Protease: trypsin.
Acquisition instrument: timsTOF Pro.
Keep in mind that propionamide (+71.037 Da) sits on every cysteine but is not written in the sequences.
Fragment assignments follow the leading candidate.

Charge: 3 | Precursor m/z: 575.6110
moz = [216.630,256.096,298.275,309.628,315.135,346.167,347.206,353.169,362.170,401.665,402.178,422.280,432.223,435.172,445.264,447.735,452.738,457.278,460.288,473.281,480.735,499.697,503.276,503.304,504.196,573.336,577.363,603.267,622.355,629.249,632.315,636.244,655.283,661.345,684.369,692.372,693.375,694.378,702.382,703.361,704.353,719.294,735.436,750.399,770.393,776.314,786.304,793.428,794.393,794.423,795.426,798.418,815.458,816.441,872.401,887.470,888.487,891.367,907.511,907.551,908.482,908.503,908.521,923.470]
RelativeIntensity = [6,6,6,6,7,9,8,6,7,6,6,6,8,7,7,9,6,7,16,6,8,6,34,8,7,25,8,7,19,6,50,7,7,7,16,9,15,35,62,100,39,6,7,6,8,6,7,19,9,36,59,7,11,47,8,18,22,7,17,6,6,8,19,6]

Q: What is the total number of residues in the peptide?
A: 15 residues in total.

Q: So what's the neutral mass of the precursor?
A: Multiplying (m/z − 1.00728) by 3 gives a neutral mass of 1723.811 Da.

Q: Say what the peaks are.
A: 435.172 b3, 503.276 y4, 504.196 b4-H2O, 632.315 y5, 636.244 b5, 693.375 y13-H2O^2+, 703.361 y6, 719.294 b6-H2O, 798.418 y7-H2O, 816.441 y7, 887.470 y8, 891.367 b8-H2O

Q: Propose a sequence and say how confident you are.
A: {"CM[Oxidation]LSNTTAIAEAWAR": "99%"}

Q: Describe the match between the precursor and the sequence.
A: We calculate m/z 575.6080, so the error is +5.2 ppm.

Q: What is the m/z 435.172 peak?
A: m/z 435.172 corresponds to b3, i.e. the first 3 residues (CML), charge 1+.

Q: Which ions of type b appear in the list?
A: b3 and b5.

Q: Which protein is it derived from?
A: Tubulin alpha-1A chain (TUBA1A, Q71U36), residues 376 to 390 (other genes whose proteins hold it: 5).